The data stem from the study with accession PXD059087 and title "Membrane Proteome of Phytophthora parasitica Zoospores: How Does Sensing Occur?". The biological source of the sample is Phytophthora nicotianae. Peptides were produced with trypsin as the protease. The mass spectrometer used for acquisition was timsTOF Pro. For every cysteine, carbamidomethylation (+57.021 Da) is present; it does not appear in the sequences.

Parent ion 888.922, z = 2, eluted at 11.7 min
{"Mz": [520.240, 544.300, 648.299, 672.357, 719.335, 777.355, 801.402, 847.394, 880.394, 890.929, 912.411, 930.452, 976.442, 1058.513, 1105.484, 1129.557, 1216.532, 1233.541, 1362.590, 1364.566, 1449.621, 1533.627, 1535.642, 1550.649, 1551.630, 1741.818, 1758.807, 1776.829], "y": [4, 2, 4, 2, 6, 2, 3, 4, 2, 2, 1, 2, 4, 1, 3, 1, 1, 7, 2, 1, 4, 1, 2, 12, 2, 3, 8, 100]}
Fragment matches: 520.240 y(4) | 648.299 y(5) | 719.335 y(6) | 847.394 y(7) | 976.442 y(8) | 1105.484 y(9) | 1233.541 y(10) | 1362.590 y(11) | 1449.621 y(12) | 1550.649 y(13) | 544.300 b(5) | 672.357 b(6) | 801.402 b(7) | 930.452 b(8) | 1058.513 b(9) | 1129.557 b(10) | 1216.532 y(10)-NH3 | 1533.627 y(13)-NH3 | 880.394 p-NH3(2+) | 1776.829 p
Candidates, best first: {"LITSEQEEQAQTDER": "99%"}
PTMs: none | Molecular formula: C71H117N21O32 | Share of listed intensity explained: 89% | Cleavages seen: 10 of 14 | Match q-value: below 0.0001 | Measured neutral mass: 1775.829 Da | Stretches of unproven order: T12-R15